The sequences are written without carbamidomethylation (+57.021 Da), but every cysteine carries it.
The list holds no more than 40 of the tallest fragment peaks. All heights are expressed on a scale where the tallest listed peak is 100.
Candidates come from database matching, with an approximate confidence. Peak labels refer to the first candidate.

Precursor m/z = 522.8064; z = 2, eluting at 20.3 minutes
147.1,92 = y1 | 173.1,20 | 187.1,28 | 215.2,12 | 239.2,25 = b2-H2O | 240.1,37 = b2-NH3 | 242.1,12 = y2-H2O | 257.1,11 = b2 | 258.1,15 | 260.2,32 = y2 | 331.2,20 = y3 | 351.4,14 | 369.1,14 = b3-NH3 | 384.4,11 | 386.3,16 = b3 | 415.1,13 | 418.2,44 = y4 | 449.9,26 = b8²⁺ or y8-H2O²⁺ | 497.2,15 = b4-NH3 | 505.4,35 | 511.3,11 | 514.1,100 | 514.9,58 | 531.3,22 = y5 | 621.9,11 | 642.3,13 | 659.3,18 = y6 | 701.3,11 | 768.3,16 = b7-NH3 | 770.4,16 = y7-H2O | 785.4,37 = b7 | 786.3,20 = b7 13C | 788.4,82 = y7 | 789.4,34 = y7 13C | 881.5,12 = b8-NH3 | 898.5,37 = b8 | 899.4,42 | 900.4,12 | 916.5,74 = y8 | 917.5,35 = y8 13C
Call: KQQ(deam)QLSALK
Probability: 0.99
Mods: deamidation on Q3; Chemical formula: C45H81N13O15; Monoisotopic mass: 1043.5975 Da; Explained intensity: 65%; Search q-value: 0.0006; Protein match: Myosin-10 (MYH10, P35580); Taxon: Homo sapiens; Stretches of unproven order: none

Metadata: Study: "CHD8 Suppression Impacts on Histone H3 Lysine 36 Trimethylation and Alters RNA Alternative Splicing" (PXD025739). Sample: Homo sapiens. Experimental condition: strain: iPSC-derived neural progenitor line GM8330-8; material: nuclear fraction; treatment: CHD8 immunoprecipitation (antibody NB100-60417, N-terminal); extract: co-immunoprecipitate, in-gel trypsin digest. Proteins were proteolysed with trypsin. Precursors were fragmented using HCD; instrument: Orbitrap Fusion. Expect fragment mass errors of up to 0.5 m/z.